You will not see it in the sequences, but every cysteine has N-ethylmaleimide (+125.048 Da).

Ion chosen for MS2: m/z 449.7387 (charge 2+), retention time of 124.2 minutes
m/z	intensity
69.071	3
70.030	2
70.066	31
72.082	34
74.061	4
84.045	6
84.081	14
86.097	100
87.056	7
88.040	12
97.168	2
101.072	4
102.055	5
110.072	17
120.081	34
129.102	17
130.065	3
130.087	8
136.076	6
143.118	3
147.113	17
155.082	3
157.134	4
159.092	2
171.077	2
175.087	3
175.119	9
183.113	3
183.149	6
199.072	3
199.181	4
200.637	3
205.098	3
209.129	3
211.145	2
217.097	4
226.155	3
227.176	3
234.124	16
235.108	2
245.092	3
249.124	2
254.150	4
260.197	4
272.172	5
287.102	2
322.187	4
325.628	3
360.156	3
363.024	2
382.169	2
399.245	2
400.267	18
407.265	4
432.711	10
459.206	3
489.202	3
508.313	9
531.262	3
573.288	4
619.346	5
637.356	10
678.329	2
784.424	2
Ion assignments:
86.097	Imm-L/I
120.081	Imm-F
147.113	y1
129.102	y1-H2O
234.124	a2
84.081	Imm-K-NH3
637.356	y5
508.313	y4
130.087	y1-NH3
87.056	a1
84.045	Imm-E-H2O
102.055	Imm-E
619.346	y5-H2O
260.197	y2
407.265	y3
74.061	Imm-T
245.092	b2-NH3
249.124	TF internal
784.424	y6
Peptide call: NFETFLK
Estimated probability: 99%
Alternative assignments: none found
Matched intensity: 51% | Bonds covered: 6 of 6 | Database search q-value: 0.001 | Protein: E3 ubiquitin-protein ligase Ubr3 (Ubr3, Q9W3M3) | Protein positions: 870-876 | Order not fixed by the main ion series: none

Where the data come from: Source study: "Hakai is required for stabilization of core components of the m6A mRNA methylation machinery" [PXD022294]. The biological source of the sample is Drosophila melanogaster. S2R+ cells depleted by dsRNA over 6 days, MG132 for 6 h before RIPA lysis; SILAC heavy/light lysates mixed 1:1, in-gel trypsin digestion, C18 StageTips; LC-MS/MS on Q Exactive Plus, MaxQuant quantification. Conditions of this sample: strain: S2R+; material: cells; genotype: control knockdown (lacZ dsRNA). The proteins underwent trypsin digestion. MS instrument: Q Exactive Plus | fragmentation: HCD.